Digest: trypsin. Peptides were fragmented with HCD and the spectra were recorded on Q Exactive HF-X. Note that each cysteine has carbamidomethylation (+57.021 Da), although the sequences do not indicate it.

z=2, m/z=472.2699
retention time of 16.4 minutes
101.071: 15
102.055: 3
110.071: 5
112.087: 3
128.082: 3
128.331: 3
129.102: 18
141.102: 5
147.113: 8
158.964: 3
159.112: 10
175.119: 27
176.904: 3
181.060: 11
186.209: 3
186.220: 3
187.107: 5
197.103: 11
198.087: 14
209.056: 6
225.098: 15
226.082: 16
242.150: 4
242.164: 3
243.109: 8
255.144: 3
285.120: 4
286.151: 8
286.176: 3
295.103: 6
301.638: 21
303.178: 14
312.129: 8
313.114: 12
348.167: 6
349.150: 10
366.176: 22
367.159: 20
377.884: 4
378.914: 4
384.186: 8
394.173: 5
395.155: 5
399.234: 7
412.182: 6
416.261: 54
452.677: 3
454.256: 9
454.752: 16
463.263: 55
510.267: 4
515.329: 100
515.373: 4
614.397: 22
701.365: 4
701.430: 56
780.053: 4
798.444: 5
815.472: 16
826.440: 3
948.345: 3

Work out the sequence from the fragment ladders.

Since the precursor at m/z 472.2699 has charge 2+, its neutral mass is 942.525 Da.

For the y series, read from the C-terminus and start from water plus a proton (19.018):
y1 175.119: +156.101 = R
y2 303.178: +128.059 = Q
y3 416.261: +113.083 = L/I
y4 515.329: +99.068 = V
y5 614.397: +99.068 = V
y6 701.430: +87.033 = S
y7 815.472: +114.042 = N
From: last y ion; to: whole peptide (MH+); difference: 128.06 = Q

The match is QNSVVLQR (calculated mass 942.525 Da). These steps cannot tell L from I.

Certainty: 99%
Annotation: 101.071 a1, 112.087 imm R-NH3, 159.112 internal SV-CO, 175.119 y1, 187.107 internal SV, 225.098 b2-H2O, 226.082 b2-NH3, 242.150 internal LQ, 243.109 b2, 286.151 y2-NH3, 286.176 internal SVV, 303.178 y2, 312.129 b3-H2O, 313.114 b3-NH3, 399.234 y3-NH3, 412.182 b4-NH3, 416.261 y3, 463.263 precursor-H2O^2, 510.267 b5-H2O, 515.329 y4, 614.397 y5, 701.430 y6, 798.444 y7-NH3, 815.472 y7